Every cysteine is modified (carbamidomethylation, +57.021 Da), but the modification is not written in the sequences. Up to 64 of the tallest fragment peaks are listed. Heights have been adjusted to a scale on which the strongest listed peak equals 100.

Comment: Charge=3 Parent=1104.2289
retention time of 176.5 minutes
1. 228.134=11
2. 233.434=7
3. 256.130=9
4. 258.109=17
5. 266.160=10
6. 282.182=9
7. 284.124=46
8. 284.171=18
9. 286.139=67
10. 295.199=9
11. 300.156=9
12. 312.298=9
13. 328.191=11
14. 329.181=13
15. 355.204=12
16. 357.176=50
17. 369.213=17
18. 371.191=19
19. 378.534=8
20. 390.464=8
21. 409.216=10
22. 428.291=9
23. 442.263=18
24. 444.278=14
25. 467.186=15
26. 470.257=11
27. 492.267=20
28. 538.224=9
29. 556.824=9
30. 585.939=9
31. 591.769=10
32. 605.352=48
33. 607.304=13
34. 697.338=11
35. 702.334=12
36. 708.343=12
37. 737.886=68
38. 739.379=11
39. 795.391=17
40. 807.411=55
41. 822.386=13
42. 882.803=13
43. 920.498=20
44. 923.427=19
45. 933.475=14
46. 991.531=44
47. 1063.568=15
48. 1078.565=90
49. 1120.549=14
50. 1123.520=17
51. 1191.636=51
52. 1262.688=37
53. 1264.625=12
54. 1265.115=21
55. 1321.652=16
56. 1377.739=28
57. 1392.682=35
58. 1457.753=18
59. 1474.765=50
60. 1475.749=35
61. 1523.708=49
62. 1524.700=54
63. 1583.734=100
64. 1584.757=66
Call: GKKVADALTNAVAHVDDMPN[Deamidated]ALSALSDLHAHK (prob. 0.90)
PTMs: deamidation on N20
Intensity explained: 50%
Protein: Hemoglobin subunit alpha (HBA1, P69905)
Neutral mass: 3309.665 Da
Order not fixed by the main ion series: G1-L8, T9-M18, P19-N20, S26-D27, H31-K32
Fragment matches:
mz,ion
258.109,int(ADA)
266.160,y2-H2O
284.124,int(PN[Deamidated]A)
284.171,y2
286.139,int(VAD)
300.156,int(DAL)
329.181,int(LTN)
355.204,y3
357.176,int(VADA)
371.191,int(ADAL)
467.186,int(HVDD)
492.267,y4
605.352,y5
737.886,y14^2
807.411,y7
920.498,y8
991.531,y9
1078.565,y10
1191.636,y11
1262.688,y12
1264.625,y24^2
1457.753,y14-NH3
1474.765,y14

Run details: Derived from Homo sapiens. Recorded for this sample: material: colon mucosa biopsy; clinical group: rheumatoid arthritis, gastrointestinal healthy; method: label-free LC-MS/MS, Q Exactive Plus, positive DDA. Peptides were fragmented with HCD.